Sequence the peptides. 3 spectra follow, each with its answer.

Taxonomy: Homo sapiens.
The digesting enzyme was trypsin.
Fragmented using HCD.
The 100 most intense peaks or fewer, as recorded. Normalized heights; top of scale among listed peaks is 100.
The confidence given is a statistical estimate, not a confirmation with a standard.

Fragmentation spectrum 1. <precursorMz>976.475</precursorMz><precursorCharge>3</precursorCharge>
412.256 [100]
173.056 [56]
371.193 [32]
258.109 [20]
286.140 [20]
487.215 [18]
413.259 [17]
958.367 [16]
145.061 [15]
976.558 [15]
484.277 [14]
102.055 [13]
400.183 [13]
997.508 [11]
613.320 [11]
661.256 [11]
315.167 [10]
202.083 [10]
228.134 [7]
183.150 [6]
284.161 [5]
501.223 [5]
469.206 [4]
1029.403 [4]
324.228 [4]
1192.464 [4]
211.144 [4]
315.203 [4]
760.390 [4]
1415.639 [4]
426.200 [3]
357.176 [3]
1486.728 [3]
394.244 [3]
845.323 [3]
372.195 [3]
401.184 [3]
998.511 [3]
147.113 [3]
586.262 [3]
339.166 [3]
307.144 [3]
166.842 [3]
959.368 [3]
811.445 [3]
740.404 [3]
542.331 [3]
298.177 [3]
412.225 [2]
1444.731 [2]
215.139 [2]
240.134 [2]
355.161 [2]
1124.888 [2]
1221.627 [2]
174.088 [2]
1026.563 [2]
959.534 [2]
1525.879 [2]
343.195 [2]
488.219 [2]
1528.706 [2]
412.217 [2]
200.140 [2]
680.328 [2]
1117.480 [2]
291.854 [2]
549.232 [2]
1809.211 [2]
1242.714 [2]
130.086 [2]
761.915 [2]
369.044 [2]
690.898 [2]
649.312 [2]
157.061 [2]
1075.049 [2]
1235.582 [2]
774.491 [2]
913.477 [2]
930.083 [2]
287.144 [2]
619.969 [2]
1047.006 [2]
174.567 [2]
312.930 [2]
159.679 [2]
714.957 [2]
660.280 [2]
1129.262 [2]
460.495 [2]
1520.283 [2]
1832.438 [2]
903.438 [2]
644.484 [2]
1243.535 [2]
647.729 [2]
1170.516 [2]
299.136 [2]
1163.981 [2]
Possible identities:
1. (carb)-ELNSPILFAFSHLESSDGEAGRDPPAK [fairly confident]
Monoisotopic mass: 2926.4097 Da
Neutral mass: 2926.403 Da
Assignments:
E immonium: 102.055
y1-NH3: 130.086
a1: 145.061
y1: 147.113
b1: 173.056
internal NS-CO: 174.088
internal PI-CO: 183.150
y2-H2O: 200.140
internal NS: 202.083
internal PI: 211.144
internal LN: 228.134
internal GEA: 258.109
b2: 286.140
b2 isotope: 287.144
y3-NH3: 298.177
internal NSP: 299.136
internal LNS: 315.167
y3: 315.203
internal PIL: 324.228
y4-H2O: 394.244
b3: 400.183
b3 isotope: 401.184
internal LNSP: 412.217
y4: 412.256
y4 isotope: 413.259
b4-H2O: 469.206
b4: 487.215
b4 isotope: 488.219
internal PILFA: 542.331
b6-NH3: 680.328
y7: 740.404
y8: 811.445
y10: 997.508
y10 isotope: 998.511
y14: 1415.639

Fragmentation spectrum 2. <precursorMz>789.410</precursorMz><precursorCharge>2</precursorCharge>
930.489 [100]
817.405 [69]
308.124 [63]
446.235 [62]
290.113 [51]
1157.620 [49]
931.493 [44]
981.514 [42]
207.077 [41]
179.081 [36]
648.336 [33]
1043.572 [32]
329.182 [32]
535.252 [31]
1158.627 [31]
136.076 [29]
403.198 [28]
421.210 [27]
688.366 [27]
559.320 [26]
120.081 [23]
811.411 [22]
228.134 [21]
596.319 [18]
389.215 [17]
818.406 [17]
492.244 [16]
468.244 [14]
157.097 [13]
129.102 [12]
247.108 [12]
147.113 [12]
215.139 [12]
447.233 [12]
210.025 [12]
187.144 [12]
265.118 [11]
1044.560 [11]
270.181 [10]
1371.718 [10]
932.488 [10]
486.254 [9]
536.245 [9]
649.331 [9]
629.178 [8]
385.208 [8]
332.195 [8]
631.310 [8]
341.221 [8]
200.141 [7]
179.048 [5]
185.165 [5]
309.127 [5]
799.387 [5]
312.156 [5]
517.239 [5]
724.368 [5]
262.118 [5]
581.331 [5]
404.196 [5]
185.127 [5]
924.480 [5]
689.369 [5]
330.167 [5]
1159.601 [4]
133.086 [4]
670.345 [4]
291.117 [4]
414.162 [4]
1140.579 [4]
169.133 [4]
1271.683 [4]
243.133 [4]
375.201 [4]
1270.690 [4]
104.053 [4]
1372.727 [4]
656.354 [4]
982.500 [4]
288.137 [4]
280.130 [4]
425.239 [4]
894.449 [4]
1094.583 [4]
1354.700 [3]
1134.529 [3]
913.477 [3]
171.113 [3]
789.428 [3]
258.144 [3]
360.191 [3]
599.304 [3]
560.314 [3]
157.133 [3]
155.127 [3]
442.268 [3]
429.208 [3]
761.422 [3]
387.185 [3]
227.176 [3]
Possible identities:
1. (carb)-YTLNILEEIGGGQK [confident]
Monoisotopic mass: 1576.8097 Da
Neutral mass: 1576.805 Da
Assignments:
y1-H2O: 129.102
Y immonium: 136.076
y1: 147.113
internal IG: 171.113
a1: 179.081
internal TL-CO: 187.144
internal LN-CO: 200.141
b1: 207.077
internal TL: 215.139
internal IL: 227.176
internal LN: 228.134
internal LE: 243.133
y2-NH3: 258.144
a2: 280.130
b2-H2O: 290.113
b2-H2O isotope: 291.117
b2: 308.124
b2 isotope: 309.127
internal TLN: 329.182
y3: 332.195
internal LNI: 341.221
y4: 389.215
b3-H2O: 403.198
b3: 421.210
y5-NH3: 429.208
internal TLNI: 442.268
y5: 446.235
b4-H2O: 517.239
b4: 535.252
y6: 559.320
b5-NH3: 631.310
b5: 648.336
y7-H2O: 670.345
y7: 688.366
y7 isotope: 689.369
b6: 761.422
y8-H2O: 799.387
y8: 817.405
y8 isotope: 818.406
y9: 930.489
y9 isotope: 931.493
y9 2nd isotope: 932.488
y10: 1043.572
y11-NH3: 1140.579
y11: 1157.620
y11 isotope: 1158.627
y12: 1270.690
y12 isotope: 1271.683

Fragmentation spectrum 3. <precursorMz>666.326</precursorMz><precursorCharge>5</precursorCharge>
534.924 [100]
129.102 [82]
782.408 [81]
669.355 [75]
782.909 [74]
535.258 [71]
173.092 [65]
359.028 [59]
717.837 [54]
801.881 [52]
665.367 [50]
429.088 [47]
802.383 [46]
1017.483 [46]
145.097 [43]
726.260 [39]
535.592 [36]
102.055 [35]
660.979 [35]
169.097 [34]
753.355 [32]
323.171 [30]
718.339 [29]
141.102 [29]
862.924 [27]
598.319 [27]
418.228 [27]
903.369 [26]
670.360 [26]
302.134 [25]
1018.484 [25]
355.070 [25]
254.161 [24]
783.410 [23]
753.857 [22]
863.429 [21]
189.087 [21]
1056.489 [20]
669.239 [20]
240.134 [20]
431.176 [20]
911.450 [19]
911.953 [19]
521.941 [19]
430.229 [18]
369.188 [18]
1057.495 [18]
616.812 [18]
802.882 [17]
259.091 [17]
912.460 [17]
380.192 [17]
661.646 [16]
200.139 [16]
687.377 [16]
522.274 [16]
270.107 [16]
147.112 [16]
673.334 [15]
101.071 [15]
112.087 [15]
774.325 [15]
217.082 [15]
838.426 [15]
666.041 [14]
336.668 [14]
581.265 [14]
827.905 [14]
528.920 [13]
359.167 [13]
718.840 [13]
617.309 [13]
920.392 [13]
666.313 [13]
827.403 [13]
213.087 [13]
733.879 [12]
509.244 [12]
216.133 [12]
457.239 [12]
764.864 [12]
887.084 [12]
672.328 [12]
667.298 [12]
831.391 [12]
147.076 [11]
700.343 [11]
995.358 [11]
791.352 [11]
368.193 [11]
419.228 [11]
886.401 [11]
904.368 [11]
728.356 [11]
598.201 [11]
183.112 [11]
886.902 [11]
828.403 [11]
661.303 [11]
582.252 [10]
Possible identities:
1. KTEAPAAPAAQETKSDGAPASDSKPGSSEAAPSSK picked at isotope +1 [fairly confident]
Monoisotopic mass: 3325.5910 Da
Neutral mass: 3326.594 Da (M+1 peak)
Assignments:
Q immonium: 101.071
E immonium: 102.055
y1-H2O: 129.102
y1: 147.112
y2-H2O: 216.133
internal APA: 240.134
internal TEA: 302.134
internal PAAQ: 368.193
y4: 418.228
y4 isotope: 419.228
b4: 430.229
y11++: 509.244
y17+++: 534.924
y17+++ isotope: 535.258
y17+++ 2nd isotope: 535.592
b6: 598.319
y13++: 616.812
y13++ isotope: 617.309
b7: 669.355
b7 isotope: 670.360
y15++: 717.837
y15++ isotope: 718.339
y15++ 2nd isotope: 718.840
y16++: 753.355
y16++ isotope: 753.857
y17++: 801.881
y17++ isotope: 802.383
y17++ 2nd isotope: 802.882
b17++: 827.403
b17++ isotope: 827.905
b17++ 2nd isotope: 828.403
b18++: 862.924
b18++ isotope: 863.429
b19++: 911.450
b19++ isotope: 911.953
b19++ 2nd isotope: 912.460
y11: 1017.483
y11 isotope: 1018.484